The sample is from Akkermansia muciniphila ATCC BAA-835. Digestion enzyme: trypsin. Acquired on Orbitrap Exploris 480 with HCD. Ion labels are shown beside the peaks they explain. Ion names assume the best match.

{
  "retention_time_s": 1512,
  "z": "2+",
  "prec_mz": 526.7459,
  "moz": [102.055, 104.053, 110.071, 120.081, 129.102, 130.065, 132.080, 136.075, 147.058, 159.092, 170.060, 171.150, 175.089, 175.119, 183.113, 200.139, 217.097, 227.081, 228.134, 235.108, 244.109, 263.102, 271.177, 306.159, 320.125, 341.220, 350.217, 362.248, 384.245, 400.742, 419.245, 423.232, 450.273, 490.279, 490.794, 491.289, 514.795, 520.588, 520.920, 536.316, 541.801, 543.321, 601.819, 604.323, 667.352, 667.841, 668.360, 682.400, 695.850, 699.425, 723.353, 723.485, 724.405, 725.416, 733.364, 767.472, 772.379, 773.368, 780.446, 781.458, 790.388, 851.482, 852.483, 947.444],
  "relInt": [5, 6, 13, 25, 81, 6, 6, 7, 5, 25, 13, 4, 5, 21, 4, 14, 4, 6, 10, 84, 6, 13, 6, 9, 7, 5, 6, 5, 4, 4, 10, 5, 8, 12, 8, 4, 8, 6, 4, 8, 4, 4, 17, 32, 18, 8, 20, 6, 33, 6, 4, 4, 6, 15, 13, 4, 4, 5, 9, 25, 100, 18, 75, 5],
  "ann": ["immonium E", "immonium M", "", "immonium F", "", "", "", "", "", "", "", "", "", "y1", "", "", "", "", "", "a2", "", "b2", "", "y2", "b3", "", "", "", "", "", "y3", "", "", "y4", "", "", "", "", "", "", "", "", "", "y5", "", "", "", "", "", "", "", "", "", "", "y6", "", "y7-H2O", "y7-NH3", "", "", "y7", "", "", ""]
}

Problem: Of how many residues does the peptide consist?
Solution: 9 residues long.

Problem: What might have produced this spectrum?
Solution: {"DFGENAIMR": "confident, 99%"}